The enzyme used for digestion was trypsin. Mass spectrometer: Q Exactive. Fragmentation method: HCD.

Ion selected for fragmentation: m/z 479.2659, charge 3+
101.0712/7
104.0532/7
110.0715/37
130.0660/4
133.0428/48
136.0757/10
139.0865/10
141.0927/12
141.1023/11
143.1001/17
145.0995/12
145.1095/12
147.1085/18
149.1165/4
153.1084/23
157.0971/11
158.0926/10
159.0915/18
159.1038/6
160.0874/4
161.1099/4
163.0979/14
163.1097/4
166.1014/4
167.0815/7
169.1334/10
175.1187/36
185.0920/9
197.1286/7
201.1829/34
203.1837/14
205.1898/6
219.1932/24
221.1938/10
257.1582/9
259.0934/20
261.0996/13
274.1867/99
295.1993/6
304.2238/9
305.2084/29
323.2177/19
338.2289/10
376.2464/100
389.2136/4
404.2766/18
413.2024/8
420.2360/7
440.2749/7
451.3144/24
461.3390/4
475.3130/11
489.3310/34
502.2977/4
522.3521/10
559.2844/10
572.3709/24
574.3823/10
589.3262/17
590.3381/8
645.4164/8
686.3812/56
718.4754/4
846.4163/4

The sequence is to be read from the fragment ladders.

The precursor ion (m/z 479.2659, charge 3+) has a neutral mass of 1434.776 Da.

y-ion ladder, read starting at the C-terminus, from H2O plus a proton (19.018):
y1 175.1187: +156.1009 = R
y2 274.1867: +99.0680 = V
y3 389.2136: +115.0269 = D
y4 502.2977: +113.0841 = L/I
y5 589.3262: +87.0285 = S
y6 686.3812: +97.0550 = P
y7 846.4163: +160.0351 = C(+57.02)
Mass difference, last y ion to MH+: 589.37 = tentatively E + R, or V + W, after taking off the terminal +304.21, order unknown

b series, N-terminal end first, starting from the mass of a proton (1.007):
b1 376.2464: +375.2391 = A with the terminal +304.21
b2 489.3310: +113.0846 = L/I

From b 489.3310, y 846.4163 and the neutral mass: 101.04 = T

The peptide in the match is [+304.2054]-ALTC[+57.0215]PSLDVR, at 1434.781 Da by calculation. Telling L from I takes more than these masses.

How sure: 0.99
Peak annotations: 175.1187 (y1 +R); 274.1867 (y2 +V); 389.2136 (y3 +D); 502.2977 (y4 +L); 589.3262 (y5 +S); 686.3812 (y6 +P); 846.4163 (y7 +C[+57.0215]); 376.2464 (b1 +[+304.2054]-A); 489.3310 (b2 +L); 158.0926 (y1-NH3); 257.1582 (y2-NH3); 572.3709 (b3-H2O); 461.3390 (a2); 413.2024 (PSLD internal); 133.0428 (imm C(cam))